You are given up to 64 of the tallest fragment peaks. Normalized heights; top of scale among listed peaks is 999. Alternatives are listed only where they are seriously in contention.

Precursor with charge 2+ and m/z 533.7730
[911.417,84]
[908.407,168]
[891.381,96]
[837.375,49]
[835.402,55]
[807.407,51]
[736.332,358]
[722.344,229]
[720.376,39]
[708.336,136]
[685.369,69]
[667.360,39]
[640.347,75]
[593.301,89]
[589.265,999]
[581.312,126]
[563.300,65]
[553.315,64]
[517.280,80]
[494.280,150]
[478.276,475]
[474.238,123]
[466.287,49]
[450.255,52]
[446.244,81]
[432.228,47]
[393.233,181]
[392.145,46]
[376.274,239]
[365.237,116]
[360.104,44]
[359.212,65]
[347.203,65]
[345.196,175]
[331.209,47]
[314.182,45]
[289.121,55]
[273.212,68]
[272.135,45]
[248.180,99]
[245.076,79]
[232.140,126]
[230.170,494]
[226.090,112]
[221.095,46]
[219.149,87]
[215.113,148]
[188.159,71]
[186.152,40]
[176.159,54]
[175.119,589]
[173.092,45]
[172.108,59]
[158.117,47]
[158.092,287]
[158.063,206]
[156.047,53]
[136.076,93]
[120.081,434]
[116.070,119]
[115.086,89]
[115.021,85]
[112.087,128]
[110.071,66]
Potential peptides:
1. (+229.16)-DEDFVGR | 99%
Modifications: a TMT 6/10/11-plex tag on the N-terminus; Formula: C43[13C]4H72N11[15N]O16; Theoretical neutral mass: 1065.5294 Da; Intensity explained: 60%; Bonds covered: 6 of 6; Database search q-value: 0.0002; Source protein: NEDD4 family-interacting protein 1 (NDFIP1, Q9BT67); Position in protein: 95-101; Species: Homo sapiens; Measured neutral mass: 1065.531 Da
Identified fragments: [(589.265, "b(3)"), (175.119, "y(1)"), (230.170, "whole tag"), (478.276, "y(4)"), (120.081, "immonium F"), (736.332, "b(4)"), (158.092, "y(1)-NH3"), (722.344, "y(6)"), (345.196, "b(1)"), (215.113, "y(2)-NH3"), (708.336, "a(4)"), (112.087, "immonium R-NH3"), (232.140, "y(2)"), (474.238, "b(2)"), (593.301, "y(5)"), (446.244, "a(2)"), (245.076, "int. ED"), (835.402, "b(5)"), (807.407, "a(5)"), (331.209, "y(3)"), (392.145, "int. EDF"), (314.182, "y(3)-NH3")]

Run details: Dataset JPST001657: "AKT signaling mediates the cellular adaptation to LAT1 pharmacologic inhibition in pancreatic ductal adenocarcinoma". Sample origin: Homo sapiens. Experimental condition: strain: MIA PaCa-2; material: cells. The protease used was trypsin. The mass spectrometer used for acquisition was Q Exactive.